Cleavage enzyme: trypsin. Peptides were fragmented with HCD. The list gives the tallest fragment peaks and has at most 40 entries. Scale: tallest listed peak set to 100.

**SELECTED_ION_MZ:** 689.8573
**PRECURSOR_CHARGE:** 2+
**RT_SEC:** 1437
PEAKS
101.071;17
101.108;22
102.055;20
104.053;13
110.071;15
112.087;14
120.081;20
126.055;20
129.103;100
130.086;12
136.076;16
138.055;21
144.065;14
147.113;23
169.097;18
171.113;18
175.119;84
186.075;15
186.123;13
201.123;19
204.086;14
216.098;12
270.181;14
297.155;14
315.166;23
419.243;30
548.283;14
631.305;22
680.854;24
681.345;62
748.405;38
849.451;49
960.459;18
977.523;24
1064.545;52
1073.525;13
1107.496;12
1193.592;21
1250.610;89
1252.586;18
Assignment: KGESQTSLEIMR
How sure: 99%
Other contenders: none in contention
Mods: none; Molecular formula: C56H99N17O21S; Error: +5.7 ppm
Annotation:
| m/z | ion |
|---|---|
| 101.071 | imm(Q) |
| 101.108 | a(1) |
| 102.055 | imm(E) |
| 104.053 | imm(M) |
| 112.087 | imm(R-NH3) |
| 169.097 | b(2)-NH3 |
| 175.119 | y(1) |
| 186.123 | b(2) |
| 201.123 | int(SL) |
| 216.098 | int(SQ) |
| 297.155 | b(3)-H2O |
| 315.166 | b(3) |
| 419.243 | y(3) |
| 548.283 | y(4) |
| 631.305 | b(6) |
| 680.854 | prec-H2O 2+ |
| 681.345 | prec-NH3 2+ |
| 748.405 | y(6) |
| 849.451 | y(7) |
| 960.459 | b(9) |
| 977.523 | y(8) |
| 1064.545 | y(9) |
| 1193.592 | y(10) |
| 1250.610 | y(11) |